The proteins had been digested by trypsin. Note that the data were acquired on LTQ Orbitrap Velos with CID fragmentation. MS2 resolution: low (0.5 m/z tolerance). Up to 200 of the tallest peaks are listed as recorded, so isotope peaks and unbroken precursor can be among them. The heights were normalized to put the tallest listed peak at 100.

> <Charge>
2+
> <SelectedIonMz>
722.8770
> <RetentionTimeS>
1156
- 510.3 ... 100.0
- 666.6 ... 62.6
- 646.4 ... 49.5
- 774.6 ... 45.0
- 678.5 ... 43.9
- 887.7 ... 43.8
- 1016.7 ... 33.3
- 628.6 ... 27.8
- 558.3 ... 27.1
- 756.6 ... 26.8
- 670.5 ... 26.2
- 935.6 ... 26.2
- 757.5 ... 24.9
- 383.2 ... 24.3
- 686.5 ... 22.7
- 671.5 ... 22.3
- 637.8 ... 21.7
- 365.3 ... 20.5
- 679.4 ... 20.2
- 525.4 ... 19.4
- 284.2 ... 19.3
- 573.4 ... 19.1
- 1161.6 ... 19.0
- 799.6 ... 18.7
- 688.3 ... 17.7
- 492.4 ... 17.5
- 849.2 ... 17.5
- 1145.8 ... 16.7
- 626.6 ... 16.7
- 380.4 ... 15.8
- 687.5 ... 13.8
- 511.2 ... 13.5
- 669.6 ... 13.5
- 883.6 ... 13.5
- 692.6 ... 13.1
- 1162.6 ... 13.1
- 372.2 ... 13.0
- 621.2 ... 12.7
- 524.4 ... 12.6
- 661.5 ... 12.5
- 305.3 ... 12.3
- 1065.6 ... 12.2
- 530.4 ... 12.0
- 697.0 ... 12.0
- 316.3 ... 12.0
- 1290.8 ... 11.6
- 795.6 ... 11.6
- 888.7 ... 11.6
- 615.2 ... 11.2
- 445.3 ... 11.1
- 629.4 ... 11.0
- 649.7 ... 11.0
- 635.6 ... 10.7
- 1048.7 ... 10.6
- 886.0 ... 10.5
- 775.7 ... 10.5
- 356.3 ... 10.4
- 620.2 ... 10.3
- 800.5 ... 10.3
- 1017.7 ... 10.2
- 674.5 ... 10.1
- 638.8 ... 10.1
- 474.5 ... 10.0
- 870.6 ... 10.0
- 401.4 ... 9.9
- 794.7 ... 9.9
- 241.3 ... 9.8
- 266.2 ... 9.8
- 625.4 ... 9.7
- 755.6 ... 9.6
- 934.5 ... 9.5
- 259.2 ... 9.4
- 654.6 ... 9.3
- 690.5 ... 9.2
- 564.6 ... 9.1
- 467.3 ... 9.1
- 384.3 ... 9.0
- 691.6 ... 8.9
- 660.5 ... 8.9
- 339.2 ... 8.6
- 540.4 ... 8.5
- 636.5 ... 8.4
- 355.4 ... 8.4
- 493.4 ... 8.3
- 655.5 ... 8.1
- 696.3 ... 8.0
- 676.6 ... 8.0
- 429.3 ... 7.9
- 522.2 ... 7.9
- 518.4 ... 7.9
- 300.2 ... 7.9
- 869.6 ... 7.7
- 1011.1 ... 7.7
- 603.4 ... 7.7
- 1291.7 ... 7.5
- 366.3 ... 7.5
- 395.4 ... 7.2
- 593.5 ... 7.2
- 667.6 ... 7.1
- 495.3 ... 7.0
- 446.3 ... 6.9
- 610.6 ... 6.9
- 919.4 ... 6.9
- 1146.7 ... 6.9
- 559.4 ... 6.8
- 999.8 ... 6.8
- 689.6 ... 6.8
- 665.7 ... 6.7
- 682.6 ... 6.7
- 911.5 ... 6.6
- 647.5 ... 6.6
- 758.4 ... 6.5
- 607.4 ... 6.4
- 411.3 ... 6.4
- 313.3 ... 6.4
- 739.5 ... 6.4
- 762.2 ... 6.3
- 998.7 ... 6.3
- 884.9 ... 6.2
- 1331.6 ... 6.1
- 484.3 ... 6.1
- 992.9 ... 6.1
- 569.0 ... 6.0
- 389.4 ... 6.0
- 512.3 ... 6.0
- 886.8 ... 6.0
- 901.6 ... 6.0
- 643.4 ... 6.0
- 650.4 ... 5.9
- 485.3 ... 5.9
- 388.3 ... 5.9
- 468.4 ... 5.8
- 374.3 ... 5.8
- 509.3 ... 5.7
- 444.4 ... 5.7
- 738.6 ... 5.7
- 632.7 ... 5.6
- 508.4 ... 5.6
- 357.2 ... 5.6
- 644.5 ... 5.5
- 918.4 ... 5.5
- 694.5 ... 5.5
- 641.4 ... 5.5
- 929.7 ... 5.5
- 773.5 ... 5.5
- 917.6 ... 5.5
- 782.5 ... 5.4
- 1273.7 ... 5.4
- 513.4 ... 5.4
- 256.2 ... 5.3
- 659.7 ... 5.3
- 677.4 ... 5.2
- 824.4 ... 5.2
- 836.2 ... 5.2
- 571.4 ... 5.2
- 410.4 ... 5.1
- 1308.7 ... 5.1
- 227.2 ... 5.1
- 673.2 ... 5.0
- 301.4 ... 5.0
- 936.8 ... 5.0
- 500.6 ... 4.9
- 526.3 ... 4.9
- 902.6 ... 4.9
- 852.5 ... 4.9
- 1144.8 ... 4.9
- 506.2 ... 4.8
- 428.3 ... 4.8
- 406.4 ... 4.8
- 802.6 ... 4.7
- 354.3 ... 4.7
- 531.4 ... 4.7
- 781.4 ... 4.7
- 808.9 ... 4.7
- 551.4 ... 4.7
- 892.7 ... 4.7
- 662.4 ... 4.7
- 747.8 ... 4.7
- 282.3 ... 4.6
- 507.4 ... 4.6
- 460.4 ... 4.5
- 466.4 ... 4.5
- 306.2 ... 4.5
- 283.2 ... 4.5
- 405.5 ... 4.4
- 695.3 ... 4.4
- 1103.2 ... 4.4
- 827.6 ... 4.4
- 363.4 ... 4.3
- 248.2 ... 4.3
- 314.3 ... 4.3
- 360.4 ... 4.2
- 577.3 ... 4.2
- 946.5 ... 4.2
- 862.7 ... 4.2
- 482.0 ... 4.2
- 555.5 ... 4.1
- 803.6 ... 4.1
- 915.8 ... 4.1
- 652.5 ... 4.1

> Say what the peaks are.
284.2 y2+ +EK(+8)
510.3 y4+ +PE
646.4 y5+ +K(+8)
774.6 y6+ +Q
887.7 y7+ +I
1016.7 y8+ +E
1145.8 y9+ +E
666.6 y11++ +GE
429.3 b4+
558.3 b5+ +E
799.6 b7+ +IQ
935.6 b8+ +K(+8)
1161.6 b10+ +PE
1290.8 b11+ +E
492.4 y4-H2O+
756.6 y6-H2O+
869.6 y7-H2O+
998.7 y8-H2O+
282.3 b3-H2O+
411.3 b4-H2O+
540.4 b5-H2O+
782.5 b7-NH3+
917.6 b8-H2O+
1273.7 b11-NH3+
401.4 a4+
530.4 a5+
511.2 y4+ iso1
559.4 b5+ iso1
647.5 y5+ iso1
775.7 y6+ iso1
800.5 b7+ iso1
888.7 y7+ iso1
936.8 b8+ iso1
1017.7 y8+ iso1
1146.7 y9+ iso1
1162.6 b10+ iso1
1291.7 b11+ iso1

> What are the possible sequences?
IGEEEIQK(+8)PEEK(+8) (0.99)